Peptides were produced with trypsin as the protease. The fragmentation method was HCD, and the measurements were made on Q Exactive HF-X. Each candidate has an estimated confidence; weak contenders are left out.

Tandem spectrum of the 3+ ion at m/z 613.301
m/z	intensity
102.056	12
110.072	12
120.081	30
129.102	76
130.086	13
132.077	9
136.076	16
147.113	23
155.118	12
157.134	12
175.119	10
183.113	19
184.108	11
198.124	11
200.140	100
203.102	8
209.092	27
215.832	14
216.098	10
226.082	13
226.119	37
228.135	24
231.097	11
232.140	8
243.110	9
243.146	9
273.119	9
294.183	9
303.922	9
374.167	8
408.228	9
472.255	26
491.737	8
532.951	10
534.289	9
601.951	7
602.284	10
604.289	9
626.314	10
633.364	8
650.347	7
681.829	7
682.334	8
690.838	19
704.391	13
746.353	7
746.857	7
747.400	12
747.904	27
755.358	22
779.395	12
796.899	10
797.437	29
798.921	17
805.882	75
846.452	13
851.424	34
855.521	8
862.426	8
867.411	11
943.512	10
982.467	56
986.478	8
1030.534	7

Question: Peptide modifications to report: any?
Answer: No.

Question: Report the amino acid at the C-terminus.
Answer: K, that is, lysine.

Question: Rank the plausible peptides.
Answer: NLTEENTEKELENFK
Posterior probability: 99%

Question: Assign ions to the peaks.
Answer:
- 200.140: a2
- 129.102: y1-H2O
- 805.882: y13 2+
- 120.081: immonium F
- 228.135: b2
- 147.113: y1
- 755.358: y12 2+
- 690.838: y11 2+
- 130.086: y1-NH3
- 102.056: immonium E
- 779.395: y6
- 626.314: y10 2+
- 294.183: y2
- 408.228: y3
- 682.334: y11-H2O 2+ isotope
- 862.426: y14 2+
- 681.829: y11-H2O 2+
- 746.857: y12-H2O 2+ isotope
- 746.353: y12-H2O 2+
- 650.347: y5

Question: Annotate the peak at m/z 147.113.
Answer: The signal at m/z 147.113 is annotated y1: the last residue (K), charge 1+.

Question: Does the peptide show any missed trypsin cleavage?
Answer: 1, located after K9.

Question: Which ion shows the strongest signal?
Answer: What appears at m/z 200.140 is a2, namely the first 2 residues (NL), charge 1+, minus CO.